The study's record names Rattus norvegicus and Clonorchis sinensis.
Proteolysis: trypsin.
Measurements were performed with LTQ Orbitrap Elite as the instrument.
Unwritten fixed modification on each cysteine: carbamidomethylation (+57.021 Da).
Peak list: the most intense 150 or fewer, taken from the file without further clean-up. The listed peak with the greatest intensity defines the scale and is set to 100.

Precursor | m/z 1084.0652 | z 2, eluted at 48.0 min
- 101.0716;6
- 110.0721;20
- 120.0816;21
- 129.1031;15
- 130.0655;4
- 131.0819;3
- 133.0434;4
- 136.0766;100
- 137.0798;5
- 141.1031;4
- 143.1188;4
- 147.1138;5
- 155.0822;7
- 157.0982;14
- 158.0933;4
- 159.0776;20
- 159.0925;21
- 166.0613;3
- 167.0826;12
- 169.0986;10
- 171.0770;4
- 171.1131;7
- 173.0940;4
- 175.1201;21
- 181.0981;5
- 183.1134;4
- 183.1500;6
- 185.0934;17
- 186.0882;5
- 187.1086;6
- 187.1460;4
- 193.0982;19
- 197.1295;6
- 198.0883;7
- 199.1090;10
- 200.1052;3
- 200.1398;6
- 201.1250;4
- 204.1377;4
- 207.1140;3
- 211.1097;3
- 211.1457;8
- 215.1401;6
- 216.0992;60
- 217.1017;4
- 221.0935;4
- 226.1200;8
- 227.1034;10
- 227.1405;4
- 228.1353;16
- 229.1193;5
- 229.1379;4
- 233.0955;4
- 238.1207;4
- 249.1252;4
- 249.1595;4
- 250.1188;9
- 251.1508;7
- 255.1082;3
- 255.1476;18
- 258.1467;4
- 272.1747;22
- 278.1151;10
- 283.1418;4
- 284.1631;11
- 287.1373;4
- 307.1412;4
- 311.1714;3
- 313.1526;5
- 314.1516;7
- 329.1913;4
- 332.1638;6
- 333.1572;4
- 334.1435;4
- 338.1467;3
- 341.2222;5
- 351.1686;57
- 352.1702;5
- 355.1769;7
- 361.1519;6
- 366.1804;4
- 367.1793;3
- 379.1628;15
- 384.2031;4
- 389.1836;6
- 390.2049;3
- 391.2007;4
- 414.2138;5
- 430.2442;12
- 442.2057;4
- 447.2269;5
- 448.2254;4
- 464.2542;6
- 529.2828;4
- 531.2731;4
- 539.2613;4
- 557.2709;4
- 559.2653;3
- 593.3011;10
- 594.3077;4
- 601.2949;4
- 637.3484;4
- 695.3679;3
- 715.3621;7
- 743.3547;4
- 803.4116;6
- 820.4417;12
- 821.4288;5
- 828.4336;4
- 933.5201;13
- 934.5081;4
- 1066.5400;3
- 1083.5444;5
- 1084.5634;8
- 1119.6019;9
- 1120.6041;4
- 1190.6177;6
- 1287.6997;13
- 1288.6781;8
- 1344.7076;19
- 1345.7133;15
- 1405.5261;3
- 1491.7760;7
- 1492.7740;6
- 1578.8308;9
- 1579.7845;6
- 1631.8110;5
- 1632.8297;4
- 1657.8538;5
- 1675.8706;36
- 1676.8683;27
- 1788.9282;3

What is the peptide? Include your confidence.
TGGYLPSFGPAWINLYGTPR, 99%

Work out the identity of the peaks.
175.1201 -> y1 +R, 272.1747 -> y2 +P, 430.2442 -> y4 +GT, 593.3011 -> y5 +Y, 820.4417 -> y7 +NL, 933.5201 -> y8 +I, 1119.6019 -> y9 +W, 1190.6177 -> y10 +A, 1287.6997 -> y11 +P, 1344.7076 -> y12 +G, 1491.7760 -> y13 +F, 1578.8308 -> y14 +S, 1675.8706 -> y15 +P, 1788.9282 -> y16 +L, 159.0776 -> b2 +TG, 216.0992 -> b3 +G, 379.1628 -> b4 +Y, 158.0933 -> y1-NH3, 255.1476 -> y2-NH3, 803.4116 -> y7-NH3, 1657.8538 -> y15-H2O, 198.0883 -> b3-H2O, 361.1519 -> b4-H2O, 131.0819 -> a2, 351.1686 -> a4, 141.1031 -> int(PA-CO), 155.0822 -> int(GP), 157.0982 -> int(PS-CO), 167.0826 -> int(PS-H2O), 169.0986 -> int(PA), 171.1131 -> int(TP-CO), 181.0981 -> int(TP-H2O), 183.1500 -> int(LP-CO), 185.0934 -> int(PS), 193.0982 -> int(GY-CO), 199.1090 -> int(TP), 200.1398 -> int(IN-CO), 211.1457 -> int(LP), 221.0935 -> int(GY), 226.1200 -> int(GPA), 228.1353 -> int(IN), 278.1151 -> int(GGY), 314.1516 -> int(PSF-H2O), 332.1638 -> int(PSF), 341.2222 -> int(INL), 355.1769 -> int(PAW), 389.1836 -> int(PSFG), 391.2007 -> int(NLY), 414.2138 -> int(WIN), 448.2254 -> int(NLYG), 120.0816 -> immonium F, 136.0766 -> immonium Y, 159.0925 -> immonium W, 137.0798 -> immonium Y isotope, 217.1017 -> b3 isotope, 229.1379 -> int(IN) isotope, 352.1702 -> a4 isotope, 594.3077 -> y5 isotope, 1120.6041 -> y9 isotope, 1345.7133 -> y12 isotope, 1492.7740 -> y13 isotope, 1676.8683 -> y15 isotope

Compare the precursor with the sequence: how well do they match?
Using the theoretical m/z of 1084.0522, one obtains an error of +12.0 ppm.

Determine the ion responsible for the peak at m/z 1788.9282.
The peak at m/z 1788.9282 is y16: the last 16 residues (LPSFGPAWINLYGTPR), charge 1+.

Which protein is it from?
Otoferlin, variant 2 (CSKR_109008, A0A8T1MVC1, Clonorchis sinensis), residues 487 to 506 (not unique: other genes encoding it, 1).